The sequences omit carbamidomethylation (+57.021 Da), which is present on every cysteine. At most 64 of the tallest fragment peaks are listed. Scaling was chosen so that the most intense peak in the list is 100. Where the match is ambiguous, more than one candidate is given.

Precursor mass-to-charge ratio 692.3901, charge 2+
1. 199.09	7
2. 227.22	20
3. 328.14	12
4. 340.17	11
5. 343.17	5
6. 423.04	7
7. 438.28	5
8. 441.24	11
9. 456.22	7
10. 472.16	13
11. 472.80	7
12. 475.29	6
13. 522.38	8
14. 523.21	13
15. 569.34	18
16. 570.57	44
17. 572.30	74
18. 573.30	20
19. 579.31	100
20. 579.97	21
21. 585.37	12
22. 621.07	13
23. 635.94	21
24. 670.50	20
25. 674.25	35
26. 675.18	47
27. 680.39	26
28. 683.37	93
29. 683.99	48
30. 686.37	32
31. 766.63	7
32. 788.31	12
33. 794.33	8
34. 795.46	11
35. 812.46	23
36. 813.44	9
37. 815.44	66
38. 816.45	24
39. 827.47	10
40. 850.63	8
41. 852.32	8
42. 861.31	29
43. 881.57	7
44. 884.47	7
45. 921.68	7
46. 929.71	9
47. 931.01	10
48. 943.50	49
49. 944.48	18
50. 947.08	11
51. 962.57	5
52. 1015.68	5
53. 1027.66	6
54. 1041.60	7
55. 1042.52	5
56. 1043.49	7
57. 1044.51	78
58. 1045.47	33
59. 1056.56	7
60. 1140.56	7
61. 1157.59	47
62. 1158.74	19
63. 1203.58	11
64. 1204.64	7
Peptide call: ILLTQENPFFR[+6.0201]
Confidence in the match: firm
PTMs: a heavy SILAC label on R11
Intensity explained: 68%
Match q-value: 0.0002
Precursor neutral mass: 1382.766 Da
Residues the ladder does not order: none
Assigned peaks: y9++ at 579.31, parent-H2O++ at 683.37, y8 at 1044.51, y4 at 572.30, y6 at 815.44, y7 at 943.50, y9 at 1157.59, y8 isotope at 1045.47, y5 at 686.37, b6-H2O at 680.39, y6 isotope at 816.45, b7 at 812.46, y10++ at 635.94, y4 isotope at 573.30, b2 at 227.22, y9 isotope at 1158.74, y7 isotope at 944.48, b5 at 569.34, y7++ at 472.16, y8++ at 523.21, y2 at 328.14, b3 at 340.17, b10 at 1203.58, b4 at 441.24, b7-NH3 at 795.46, b7 isotope at 813.44, b7-H2O at 794.33, b10 isotope at 1204.64, a8 at 881.57, y9-NH3 at 1140.56, a2 at 199.09, b9 at 1056.56, y3 at 475.29

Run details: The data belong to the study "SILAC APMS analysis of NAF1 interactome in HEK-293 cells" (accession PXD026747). The sample originates from Homo sapiens. Protein cleavage by trypsin. Tandem mass spectra were obtained on LTQ Orbitrap Elite. Fragments were measured at unit resolution, so match them within 0.5 m/z.